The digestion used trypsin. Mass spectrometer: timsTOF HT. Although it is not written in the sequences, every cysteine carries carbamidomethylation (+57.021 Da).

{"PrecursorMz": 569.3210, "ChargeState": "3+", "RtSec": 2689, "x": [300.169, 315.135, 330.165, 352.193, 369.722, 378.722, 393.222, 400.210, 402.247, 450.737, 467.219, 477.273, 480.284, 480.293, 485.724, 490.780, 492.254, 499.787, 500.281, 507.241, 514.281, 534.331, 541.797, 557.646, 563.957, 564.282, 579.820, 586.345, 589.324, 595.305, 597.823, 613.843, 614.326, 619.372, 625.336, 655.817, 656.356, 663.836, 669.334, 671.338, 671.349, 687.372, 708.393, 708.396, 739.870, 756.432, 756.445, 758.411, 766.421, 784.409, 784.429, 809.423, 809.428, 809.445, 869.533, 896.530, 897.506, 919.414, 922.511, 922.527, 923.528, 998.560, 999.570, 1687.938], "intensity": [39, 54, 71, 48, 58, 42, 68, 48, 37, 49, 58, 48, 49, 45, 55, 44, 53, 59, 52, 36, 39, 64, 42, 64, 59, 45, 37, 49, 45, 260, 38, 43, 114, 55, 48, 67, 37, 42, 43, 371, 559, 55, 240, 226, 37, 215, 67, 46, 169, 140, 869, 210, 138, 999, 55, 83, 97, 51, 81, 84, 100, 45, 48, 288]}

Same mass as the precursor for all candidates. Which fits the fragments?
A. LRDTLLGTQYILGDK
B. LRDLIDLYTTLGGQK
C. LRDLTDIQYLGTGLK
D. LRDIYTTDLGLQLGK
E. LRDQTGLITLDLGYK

E
Matched b and y ions by option: 3 for A, 1 for B, 0 for C, 0 for D and 12 for E.

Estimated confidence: 0.99
Ions assigned:
  480.284 y4
  595.305 y5
  708.393 y6
  809.445 y7
  922.527 y8
  614.326 b5
  671.349 b6
  784.429 b7
  897.506 b8
  998.560 b9
  499.787 b9²⁺
  613.843 b11²⁺
  766.421 b7-H2O
  490.780 b9-H2O²⁺
  756.432 a7
  330.165 int(TLD)
  999.570 b9+i